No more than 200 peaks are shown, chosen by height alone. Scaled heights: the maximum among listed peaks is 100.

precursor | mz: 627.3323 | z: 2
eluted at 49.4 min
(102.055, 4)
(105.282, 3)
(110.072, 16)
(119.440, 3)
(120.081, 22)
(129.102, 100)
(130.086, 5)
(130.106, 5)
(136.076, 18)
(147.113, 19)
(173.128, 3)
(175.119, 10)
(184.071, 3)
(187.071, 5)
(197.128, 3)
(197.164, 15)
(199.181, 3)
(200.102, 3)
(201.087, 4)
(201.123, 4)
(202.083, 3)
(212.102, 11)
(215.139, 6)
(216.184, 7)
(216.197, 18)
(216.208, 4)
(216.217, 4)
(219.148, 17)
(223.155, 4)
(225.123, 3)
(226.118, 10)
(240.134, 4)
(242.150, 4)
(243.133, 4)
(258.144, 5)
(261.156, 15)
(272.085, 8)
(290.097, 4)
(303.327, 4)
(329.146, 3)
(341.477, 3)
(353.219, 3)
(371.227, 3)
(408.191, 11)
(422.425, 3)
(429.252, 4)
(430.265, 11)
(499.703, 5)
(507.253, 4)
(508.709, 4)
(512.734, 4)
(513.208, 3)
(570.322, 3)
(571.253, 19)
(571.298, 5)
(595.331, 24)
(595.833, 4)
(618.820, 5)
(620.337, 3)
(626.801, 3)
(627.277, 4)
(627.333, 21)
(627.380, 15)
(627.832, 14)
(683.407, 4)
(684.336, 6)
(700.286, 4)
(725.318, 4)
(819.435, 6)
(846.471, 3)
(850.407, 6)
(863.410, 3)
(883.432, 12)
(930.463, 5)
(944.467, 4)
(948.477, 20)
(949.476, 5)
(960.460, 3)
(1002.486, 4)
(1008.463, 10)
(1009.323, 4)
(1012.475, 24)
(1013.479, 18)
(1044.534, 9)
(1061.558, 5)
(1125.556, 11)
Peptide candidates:
* KIEAQIYM[+15.9949]NK (99%)
Formula: C55H92N14O17S
Calculated monoisotopic mass: 1252.6486 Da
Share of listed intensity explained: 54%
Measured neutral mass: 1252.650 Da
Ions assigned: 147.11 is y1, 261.16 is y2, 408.19 is y3, 571.25 is y4, 684.34 is y5, 883.43 is y7, 1012.48 is y8, 1125.56 is y9, 371.23 is b3, 570.32 is b5, 683.41 is b6, 846.47 is b7, 129.10 is y1-H2O, 130.09 is y1-NH3, 507.25 is y4-CH4SO, 620.34 is y5-CH4SO, 819.44 is y7-CH4SO, 948.48 is y8-CH4SO, 1061.56 is y9-CH4SO, 353.22 is b3-H2O, 595.33 is precursor-CH4SO++, 618.82 is precursor-NH3++, 627.33 is precursor++, 329.15 is EAQ internal, 102.06 is E immonium, 136.08 is Y immonium, 130.11 is y1-H2O isotope, 595.83 is precursor-CH4SO++ isotope, 627.83 is precursor++ isotope, 949.48 is y8-CH4SO isotope, 1013.48 is y8 isotope

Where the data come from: Sample conditions: organism: microbial mat metagenome (Epsilon- and Gammaproteobacteria); material: filamentous microbial biofilm; setting: shallow-water marine gas vent, about 3 m depth; extract: total protein, Laemmli buffer and urea, in-gel trypsin digest; method: label-free nanoLC-MS/MS, C18, Q Exactive HF, data-dependent acquisition. The enzyme used for digestion was trypsin.